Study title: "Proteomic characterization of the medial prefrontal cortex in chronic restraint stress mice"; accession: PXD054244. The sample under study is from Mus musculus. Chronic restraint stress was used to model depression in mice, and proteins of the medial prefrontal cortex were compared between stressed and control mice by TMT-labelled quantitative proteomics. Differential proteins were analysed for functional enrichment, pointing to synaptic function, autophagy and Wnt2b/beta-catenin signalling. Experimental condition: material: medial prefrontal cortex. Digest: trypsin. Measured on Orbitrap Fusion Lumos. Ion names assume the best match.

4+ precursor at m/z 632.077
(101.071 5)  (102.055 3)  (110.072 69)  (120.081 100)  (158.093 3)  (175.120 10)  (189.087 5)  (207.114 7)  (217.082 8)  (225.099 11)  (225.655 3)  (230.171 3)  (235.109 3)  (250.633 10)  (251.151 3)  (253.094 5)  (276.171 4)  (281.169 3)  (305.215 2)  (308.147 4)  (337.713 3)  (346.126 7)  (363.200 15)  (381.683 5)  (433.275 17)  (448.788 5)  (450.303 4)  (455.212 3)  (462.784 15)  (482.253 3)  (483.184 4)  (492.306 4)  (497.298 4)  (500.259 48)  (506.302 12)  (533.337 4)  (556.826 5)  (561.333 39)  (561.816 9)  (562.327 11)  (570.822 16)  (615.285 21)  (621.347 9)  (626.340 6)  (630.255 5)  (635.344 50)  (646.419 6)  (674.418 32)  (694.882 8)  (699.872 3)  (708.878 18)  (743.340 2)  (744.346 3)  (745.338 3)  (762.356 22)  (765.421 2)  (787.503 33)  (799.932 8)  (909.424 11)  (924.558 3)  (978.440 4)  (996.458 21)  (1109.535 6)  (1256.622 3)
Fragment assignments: 120.081 is Imm-F, 110.072 is Imm-H, 635.344 is b8++, 500.259 is y4, 561.333 is b2, 787.503 is b4, 674.418 is b3, 762.356 is y6, 996.458 is y8, 615.285 is y5, 708.878 is b9++, 433.275 is b1, 570.822 is b7++, 363.200 is y3, 462.784 is b5++, 506.302 is b6++, 225.099 is internal-HS, 909.424 is y7, 250.633 is y4++, 175.120 is y1, 561.816 is b7-H2O++, 217.082 is internal-SE, 799.932 is b11-H2O++, 207.114 is internal-SF-CO, 346.126 is internal-SEE, 646.419 is a3, 1109.535 is y9, 626.340 is b8-H2O++, 381.683 is y6++, 253.094 is internal-DH, 101.071 is Imm-Q, 189.087 is internal-ST, 483.184 is internal-HSEE, 308.147 is y5++, 978.440 is y8-H2O, 497.298 is b6-H2O++, 533.337 is a2, 276.171 is y2, 251.151 is internal-LH, 924.558 is b5, 482.253 is y4-H2O, 744.346 is y6-H2O, 699.872 is b9-H2O++, 235.109 is internal-SF, 102.055 is Imm-E, 455.212 is y7++, 158.093 is y1-NH3, 305.215 is tag ion, 765.421 is b10++
Shortlist:
1. (+304.21)-QQILHSEEFLSFFDHSTR: high, 99%
Mods: a TMTpro tag on the N-terminus
Formula: C108[13C]7H170N28[15N]2O34
Theoretical neutral mass: 2524.2671 Da
Explained intensity: 91%
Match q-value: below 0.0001
From protein: Cytoplasmic dynein 1 intermediate chain 2 (Dync1i2, O88487)
Organism: Mus musculus
Residues the ladder does not order: none